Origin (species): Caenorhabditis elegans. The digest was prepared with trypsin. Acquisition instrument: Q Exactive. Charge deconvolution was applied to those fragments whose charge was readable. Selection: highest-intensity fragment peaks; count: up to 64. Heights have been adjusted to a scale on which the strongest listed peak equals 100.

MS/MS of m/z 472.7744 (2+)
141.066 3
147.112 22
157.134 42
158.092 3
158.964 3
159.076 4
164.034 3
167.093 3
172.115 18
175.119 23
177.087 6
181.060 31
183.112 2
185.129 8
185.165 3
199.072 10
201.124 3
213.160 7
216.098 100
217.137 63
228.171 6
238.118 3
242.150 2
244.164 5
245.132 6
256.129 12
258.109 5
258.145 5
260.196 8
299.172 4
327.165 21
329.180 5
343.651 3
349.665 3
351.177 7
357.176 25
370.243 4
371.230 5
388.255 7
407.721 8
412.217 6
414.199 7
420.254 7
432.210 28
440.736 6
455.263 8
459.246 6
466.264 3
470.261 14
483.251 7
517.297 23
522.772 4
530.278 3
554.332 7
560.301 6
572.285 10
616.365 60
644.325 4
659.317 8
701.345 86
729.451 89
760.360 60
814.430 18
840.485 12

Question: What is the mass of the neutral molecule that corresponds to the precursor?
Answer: 943.534 Da [(m/z − 1.00728) × 2].

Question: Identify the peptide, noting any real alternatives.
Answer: SQIVEQLK (prob. 0.99)

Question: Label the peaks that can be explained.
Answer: 216.098 is b2+, 729.451 is y6+, 616.365 is y5+, 357.176 is VEQ internal, 517.297 is y4+, 147.112 is y1+, 470.261 is QIVE internal, 840.485 is y7-NH3+, 199.072 is b2-NH3+, 260.196 is y2+, 388.255 is y3+, 420.254 is y7-H2O++, 371.230 is y3-NH3+, 329.180 is b3+, 370.243 is y3-H2O+